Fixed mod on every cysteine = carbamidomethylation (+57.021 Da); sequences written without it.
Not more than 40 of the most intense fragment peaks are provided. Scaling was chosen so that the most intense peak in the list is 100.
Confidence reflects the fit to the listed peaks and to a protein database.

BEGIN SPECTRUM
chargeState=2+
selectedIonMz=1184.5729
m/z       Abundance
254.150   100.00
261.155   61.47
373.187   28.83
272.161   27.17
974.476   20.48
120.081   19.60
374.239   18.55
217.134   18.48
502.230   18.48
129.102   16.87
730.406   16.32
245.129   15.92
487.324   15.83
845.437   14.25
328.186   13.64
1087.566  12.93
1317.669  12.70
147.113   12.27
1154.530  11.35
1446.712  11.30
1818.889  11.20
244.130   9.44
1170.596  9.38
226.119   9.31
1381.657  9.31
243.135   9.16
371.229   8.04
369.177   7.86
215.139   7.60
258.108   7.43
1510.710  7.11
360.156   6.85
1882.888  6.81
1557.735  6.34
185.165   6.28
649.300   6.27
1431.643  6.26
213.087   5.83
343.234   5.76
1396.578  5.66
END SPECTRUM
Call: GTIVDPFQEFM(+15.99)IEDNELINK
Confidence in the match: 99%
Alternatives: none found
Mods: oxidation on M11 | Error: +0.3 ppm | Measured neutral mass: 2367.131 Da | Residues the ladder does not order: G1-I3, P6-Q8, F10-M11, N15-E16
Interpreted peaks:
120.08,immonium F
129.10,y1-18
147.11,y1
213.09,internal DP
215.14,internal TI
217.13,internal PF-28
243.14,internal IE
244.13,y2-17
245.13,internal PF
254.15,b3-18
258.11,internal QE
261.16,y2
272.16,b3
328.19,internal IVD
343.23,a4
360.16,internal DPF
371.23,b4
373.19,internal PFQ
374.24,y3
487.32,y4
502.23,internal PFQE
649.30,internal PFQEF
730.41,y6
845.44,y7
974.48,y8
1087.57,y9
1170.60,y10-64
1317.67,y11-64
1381.66,y11
1446.71,y12-64
1510.71,y12
1818.89,y15-64
1882.89,y15

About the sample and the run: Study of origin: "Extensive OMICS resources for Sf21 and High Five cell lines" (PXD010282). Organisms in this study: Spodoptera frugiperda and Trichoplusia ni. Experimental condition: strain: Sf21; material: cells; extract: tryptic peptides, high pH reversed-phase prefractionated; method: MaxQuant Andromeda peak list, HCD FTMS. The sample was digested using trypsin. Fragment m/z values are singly charged equivalents where a charge could be assigned, and as recorded otherwise.